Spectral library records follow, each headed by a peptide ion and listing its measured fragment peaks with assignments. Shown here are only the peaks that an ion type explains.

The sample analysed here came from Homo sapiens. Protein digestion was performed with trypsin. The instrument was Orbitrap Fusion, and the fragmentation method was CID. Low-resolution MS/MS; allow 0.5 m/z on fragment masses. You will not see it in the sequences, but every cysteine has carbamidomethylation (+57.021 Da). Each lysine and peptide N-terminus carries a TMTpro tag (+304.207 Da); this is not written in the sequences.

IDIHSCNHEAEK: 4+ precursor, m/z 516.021
451.3|13 (y1)
452.3|2 (y1 iso1)
471.1|37 (b9^3)
472.8|14 (y9^3)
494.7|22 (b10^3)
510.4|100 (y10^3)
533.3|69 (b2)
534.3|17 (b2 iso1)
537.9|11 (b11^3)
580.4|13 (y2)
581.3|4 (y2 iso1)
628.3|2 (b3-H2O)
640.0|35 (y8^2)
646.4|5 (b3)
651.4|16 (y3)
652.3|5 (y3 iso1)
Confidence in the match: 0.99

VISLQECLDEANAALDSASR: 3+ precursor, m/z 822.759
404.3|5 (b1)
420.2|13 (y4)
517.4|12 (b2)
535.3|27 (y5)
536.3|6 (y5 iso1)
604.5|3 (b3)
624.4|10 (b8^2)
630.3|4 (y6-H2O)
648.3|18 (y6)
649.4|6 (y6 iso1)
717.6|5 (b4)
719.4|24 (y7)
720.4|8 (y7 iso1)
746.5|15 (b10^2)
782.1|18 (b11^2)
790.5|8 (y8)
791.5|3 (y8 iso1)
811.6|9 (y15^2)
845.5|8 (b5)
846.5|3 (b5 iso1)
874.7|100 (b13^2)
904.5|17 (y9)
905.5|7 (y9 iso1)
910.2|50 (b14^2)
966.7|30 (b15^2 or y18-H2O^2)
974.6|8 (b6)
975.6|14 (y10 or y18^2)
1067.8|13 (b17^2)
1094.3|14 (b18-H2O^2)
1104.5|5 (y11)
1134.7|4 (b7)
1202.6|3 (y12-NH3)
1219.6|5 (y12)
1220.6|3 (y12 iso1)
1247.7|6 (b8)
1248.8|4 (b8 iso1)
Confidence in the match: 0.99

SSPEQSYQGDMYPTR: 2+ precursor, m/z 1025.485
373.2|9 (y3)
392.3|14 (b1)
451.4|7 (a2)
479.3|18 (b2)
536.3|7 (y4)
667.3|100 (y5)
668.3|37 (y5 iso1)
677.4|5 (a4)
705.4|20 (b4)
706.4|5 (b4 iso1)
833.4|15 (b5)
834.4|7 (b5 iso1)
839.4|12 (y7)
840.4|7 (y7 iso1)
920.5|9 (b6)
967.5|11 (y8)
968.5|7 (y8 iso1)
1016.8|33 (precursor-H2O^2)
1083.6|8 (b7)
1084.7|5 (b7 iso1)
1130.4|11 (y9)
1131.5|7 (y9 iso1)
1211.6|11 (b8)
1217.5|17 (y10)
1218.6|15 (y10 iso1)
1268.7|5 (b9)
1328.6|8 (y11-NH3)
1329.7|5 (y11-NH3 iso1)
1345.6|16 (y11)
1346.6|14 (y11 iso1)
1366.7|5 (b10-NH3)
1383.7|75 (b10)
1384.7|56 (b10 iso1)
1514.7|11 (b11)
1515.7|9 (b11 iso1)
1571.7|29 (y13)
1658.7|15 (y14)
1659.7|24 (b12-H2O)
1677.8|15 (b12)
1746.8|5 (a13)
Confidence in the match: 0.99

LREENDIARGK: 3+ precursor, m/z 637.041
418.3|3 (b1)
424.9|5 (y5^2)
451.3|5 (y1)
508.3|53 (y2)
509.3|9 (y2 iso1)
531.5|22 (b6^2)
579.2|10 (b7-NH3^2 or b7-H2O^2)
587.8|52 (b7^2)
692.9|9 (b9-NH3^2 or b9-H2O^2)
701.7|100 (b9^2)
718.4|10 (y4-NH3)
719.4|3 (y4-NH3 iso1)
735.4|26 (y4)
736.5|9 (y4 iso1)
848.5|7 (y5)
849.5|2 (y5 iso1)
1061.5|5 (b6)
1062.5|3 (b6 iso1)
Confidence in the match: 0.99